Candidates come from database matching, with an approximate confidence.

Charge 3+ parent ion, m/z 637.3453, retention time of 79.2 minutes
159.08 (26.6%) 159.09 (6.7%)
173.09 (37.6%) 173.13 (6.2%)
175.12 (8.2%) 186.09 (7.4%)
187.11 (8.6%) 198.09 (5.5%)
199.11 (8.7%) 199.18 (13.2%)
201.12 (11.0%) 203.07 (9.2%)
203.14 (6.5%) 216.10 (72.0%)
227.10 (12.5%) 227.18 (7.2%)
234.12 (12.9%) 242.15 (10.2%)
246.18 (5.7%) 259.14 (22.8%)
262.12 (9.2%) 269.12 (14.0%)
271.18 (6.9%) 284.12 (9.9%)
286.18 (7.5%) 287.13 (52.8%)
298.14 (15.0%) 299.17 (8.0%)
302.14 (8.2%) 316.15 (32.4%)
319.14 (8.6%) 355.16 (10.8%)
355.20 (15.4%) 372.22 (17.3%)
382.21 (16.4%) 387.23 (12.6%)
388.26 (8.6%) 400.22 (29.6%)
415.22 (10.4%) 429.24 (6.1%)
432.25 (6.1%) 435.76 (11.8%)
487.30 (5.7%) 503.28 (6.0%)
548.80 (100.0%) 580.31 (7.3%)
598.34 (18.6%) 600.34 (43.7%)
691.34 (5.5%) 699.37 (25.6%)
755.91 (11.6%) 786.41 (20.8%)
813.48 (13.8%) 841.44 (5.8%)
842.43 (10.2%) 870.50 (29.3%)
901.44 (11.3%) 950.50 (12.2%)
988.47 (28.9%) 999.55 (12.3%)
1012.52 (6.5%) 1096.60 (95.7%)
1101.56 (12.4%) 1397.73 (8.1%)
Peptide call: TGGALISDVPEGPAKEAGLK (99%)
Chemical formula: C83H140N22O29
Calculated mass: 1909.0157 Da
Error: -0.8 ppm
Matched intensity: 75%
Bond coverage: 12 of 19
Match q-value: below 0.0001
Precursor neutral mass: 1909.014 Da
Peaks accounted for: b2 = 159.08, int(IS-CO) = 173.13, int(GGA) = 186.09, b3-H2O = 198.09, int(PE-CO) = 199.11, int(LI-CO) = 199.18, int(IS) = 201.12, int(SD) = 203.07, b3 = 216.10, int(PE) = 227.10, int(LI) = 227.18, int(GAL) = 242.15, a4 = 259.14, b4-H2O = 269.12, int(PEG) = 284.12, b4 = 287.13, int(ISD-H2O) = 298.14, int(GGAL) = 299.17, int(SDV) = 302.14, int(ISD) = 316.15, int(EGPA) = 355.16, a5 = 372.22, b5-H2O = 382.21, y4 = 388.26, b5 = 400.22, int(ISDV) = 415.22, int(LISD) = 429.24, y9++ = 435.76, y11++ = 548.80, int(PEGPAK) = 580.31, y12++ = 598.34, b7 = 600.34, y14++ = 699.37, y15++ = 755.91, y8 = 813.48, y9 = 870.50, y10 = 999.55, y11 = 1096.60, y14 = 1397.73

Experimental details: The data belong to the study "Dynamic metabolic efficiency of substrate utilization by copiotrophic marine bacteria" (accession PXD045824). Species in the dataset: Alteromonas macleodii and Ruegeria pomeroyi DSS-3. Experimental condition: strain: DSS-3; material: cells; medium: glucose + acetate. Proteins were cut into peptides with trypsin. Which instrument? Orbitrap Fusion.